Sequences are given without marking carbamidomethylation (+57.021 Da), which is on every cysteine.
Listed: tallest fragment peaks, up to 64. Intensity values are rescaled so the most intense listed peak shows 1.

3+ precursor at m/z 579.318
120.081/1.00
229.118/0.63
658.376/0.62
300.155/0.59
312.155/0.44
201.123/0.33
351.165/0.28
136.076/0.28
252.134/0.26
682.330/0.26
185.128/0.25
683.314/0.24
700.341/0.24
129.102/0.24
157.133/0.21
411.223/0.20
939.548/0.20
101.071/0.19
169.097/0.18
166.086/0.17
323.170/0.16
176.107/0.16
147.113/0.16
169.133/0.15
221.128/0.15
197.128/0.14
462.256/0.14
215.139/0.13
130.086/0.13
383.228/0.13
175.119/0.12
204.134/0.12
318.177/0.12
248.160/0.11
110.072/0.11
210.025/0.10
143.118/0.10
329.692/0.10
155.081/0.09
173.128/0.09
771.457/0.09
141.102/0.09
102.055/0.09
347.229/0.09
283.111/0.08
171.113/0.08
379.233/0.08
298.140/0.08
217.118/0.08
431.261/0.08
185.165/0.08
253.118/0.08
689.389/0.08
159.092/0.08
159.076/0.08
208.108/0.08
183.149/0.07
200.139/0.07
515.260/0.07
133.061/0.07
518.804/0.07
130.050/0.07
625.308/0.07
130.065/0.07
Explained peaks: 101.071 is a1; 120.081 is imm F; 129.102 is y1-H2O; 130.086 is y1-NH3; 147.113 is y1; 208.108 is b2-H2O; 248.160 is y2; 252.134 is int GPP; 312.155 is int PVD; 323.170 is int GPPA; 329.692 is y6^2+; 347.229 is y3; 351.165 is b4-NH3; 379.233 is int PPAL; 411.223 is int PVDV; 462.256 is y4; 515.260 is b5; 518.804 is y10^2+; 625.308 is b6-H2O; 658.376 is y6; 682.330 is b7-H2O; 683.314 is b7-NH3; 700.341 is b7; 771.457 is y7; 939.548 is y9
Candidate peptides:
1. QPAAFQGPPALPVDVTK	near certain, 99%
Chemical formula: C80H126N20O23
Explained intensity: 49%
Backbone bonds with an ion: 9 of 16
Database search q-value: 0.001
Residues the ladder does not order: Q1-F5, Q6-G7, P9-A10, P12-V13

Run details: The sample comes from Synechococcus elongatus PCC 7942 = FACHB-805. The sample: strain: PCC 7942; material: isolated thylakoid membranes; genotype: wild type; medium: BG11; treatment: growth light (40 µmol photons m-2 s-1); time: 14 days. Peptides were produced with trypsin as the protease. Measured on Q Exactive.